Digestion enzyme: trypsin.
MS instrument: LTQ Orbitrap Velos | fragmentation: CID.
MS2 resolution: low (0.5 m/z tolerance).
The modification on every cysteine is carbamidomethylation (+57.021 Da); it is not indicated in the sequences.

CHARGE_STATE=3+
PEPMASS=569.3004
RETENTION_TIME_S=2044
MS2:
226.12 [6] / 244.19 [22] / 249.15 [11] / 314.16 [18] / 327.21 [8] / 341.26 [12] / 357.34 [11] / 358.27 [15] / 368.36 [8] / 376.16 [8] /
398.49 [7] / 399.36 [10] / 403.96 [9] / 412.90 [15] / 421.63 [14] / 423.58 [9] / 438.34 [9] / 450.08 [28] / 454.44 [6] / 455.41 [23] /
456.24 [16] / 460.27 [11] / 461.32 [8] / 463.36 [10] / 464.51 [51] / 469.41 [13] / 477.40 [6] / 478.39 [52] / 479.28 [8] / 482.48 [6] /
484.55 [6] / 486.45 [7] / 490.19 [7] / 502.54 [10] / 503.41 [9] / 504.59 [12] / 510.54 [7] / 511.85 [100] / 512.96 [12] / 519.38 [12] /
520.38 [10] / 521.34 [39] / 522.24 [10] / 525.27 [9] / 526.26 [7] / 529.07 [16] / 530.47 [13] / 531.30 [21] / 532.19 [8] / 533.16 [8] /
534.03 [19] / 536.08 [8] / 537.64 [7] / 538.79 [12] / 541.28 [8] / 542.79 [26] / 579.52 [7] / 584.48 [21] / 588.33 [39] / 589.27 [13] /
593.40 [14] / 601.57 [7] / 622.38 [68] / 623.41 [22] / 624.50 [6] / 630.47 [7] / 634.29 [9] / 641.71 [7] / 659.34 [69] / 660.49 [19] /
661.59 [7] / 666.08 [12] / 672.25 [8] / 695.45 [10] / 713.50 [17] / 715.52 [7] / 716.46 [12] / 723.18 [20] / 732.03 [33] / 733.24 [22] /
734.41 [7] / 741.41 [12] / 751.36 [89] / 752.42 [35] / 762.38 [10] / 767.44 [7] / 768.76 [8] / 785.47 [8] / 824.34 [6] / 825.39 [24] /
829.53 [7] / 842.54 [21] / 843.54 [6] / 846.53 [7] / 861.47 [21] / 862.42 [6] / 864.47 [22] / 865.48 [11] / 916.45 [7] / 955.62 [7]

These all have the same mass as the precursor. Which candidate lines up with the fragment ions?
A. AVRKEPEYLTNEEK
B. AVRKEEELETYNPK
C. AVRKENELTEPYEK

Answer: B

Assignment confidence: good
Labelled peaks:
  244.19 y(2)
  327.21 b(3)
  341.26 y(3)-NH3
  357.34 b(6)²⁺
  358.27 y(3)
  438.34 b(4)-NH3
  455.41 b(4)
  478.39 b(8)²⁺
  521.34 y(4)
  522.24 y(4) iso1
  542.79 b(9)²⁺
  584.48 b(5) or b(10)-H2O²⁺
  593.40 b(10)²⁺
  622.38 y(5)
  623.41 y(5) iso1
  695.45 b(6)-H2O
  713.50 b(6)
  732.03 b(12)²⁺
  751.36 y(6)
  752.42 y(6) iso1
  842.54 b(7)
  843.54 b(7) iso1
  846.53 y(7)-H2O
  864.47 y(7)
  865.48 y(7) iso1
  955.62 b(8)